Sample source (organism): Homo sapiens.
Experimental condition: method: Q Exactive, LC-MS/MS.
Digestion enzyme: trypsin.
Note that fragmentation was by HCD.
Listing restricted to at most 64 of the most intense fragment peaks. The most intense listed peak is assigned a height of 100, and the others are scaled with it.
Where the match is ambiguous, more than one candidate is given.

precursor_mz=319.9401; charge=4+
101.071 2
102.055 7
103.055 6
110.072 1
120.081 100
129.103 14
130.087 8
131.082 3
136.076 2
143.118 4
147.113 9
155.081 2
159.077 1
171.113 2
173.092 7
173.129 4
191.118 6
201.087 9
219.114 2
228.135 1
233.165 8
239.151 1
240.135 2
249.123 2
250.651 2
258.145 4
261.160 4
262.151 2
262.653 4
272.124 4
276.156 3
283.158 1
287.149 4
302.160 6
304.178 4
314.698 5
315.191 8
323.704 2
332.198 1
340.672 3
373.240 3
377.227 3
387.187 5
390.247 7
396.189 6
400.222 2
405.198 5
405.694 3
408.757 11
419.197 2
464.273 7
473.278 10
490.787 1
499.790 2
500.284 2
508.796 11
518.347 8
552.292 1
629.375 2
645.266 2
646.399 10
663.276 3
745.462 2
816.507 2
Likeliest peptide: LFAEAVQKSRK, 99%
Mods: none
Calculated monoisotopic mass: 1275.7299 Da
Error: +1.1 ppm
Share of listed intensity explained: 75%
Backbone bonds with an ion: 8 of 10
Organism: Homo sapiens
Measured neutral mass: 1275.731 Da
Order not shown by the fragments: L1-F2, S9-R10
Matched peaks:
101.071 2 imm Q
102.055 7 imm E
103.055 6 ?
110.072 1 ?
120.081 100 imm F
129.103 14 y1-H2O+
130.087 8 y1-NH3+
131.082 3 ?
136.076 2 ?
143.118 4 int AV-CO
147.113 9 y1+
155.081 2 ?
159.077 1 ?
171.113 2 int AV
173.092 7 int AE-CO
173.129 4 ?
191.118 6 int FA-CO
201.087 9 int AE
219.114 2 int FA
228.135 1 int VQ
233.165 8 a2+
239.151 1 ?
240.135 2 ?
249.123 2 ?
250.651 2 ?
258.145 4 ?
261.160 4 b2+
262.151 2 ?
262.653 4 ?
272.124 4 int AEA
276.156 3 ?
283.158 1 ?
287.149 4 ?
302.160 6 ?
304.178 4 ?
314.698 5 y5-H2O++
315.191 8 y5-NH3++
323.704 2 y5++
332.198 1 b3+
340.672 3 ?
373.240 3 y6++
377.227 3 ?
387.187 5 ?
390.247 7 y3+
396.189 6 ?
400.222 2 ?
405.198 5 ?
405.694 3 ?
408.757 11 y7++
419.197 2 int FAEA
464.273 7 y8-H2O++
473.278 10 y8++
490.787 1 ?
499.790 2 y9-H2O++
500.284 2 y9-NH3++
508.796 11 y9++
518.347 8 y4+
552.292 1 ?
629.375 2 y5-NH3+
645.266 2 ?
646.399 10 y5+
663.276 3 ?
745.462 2 ?
816.507 2 y7+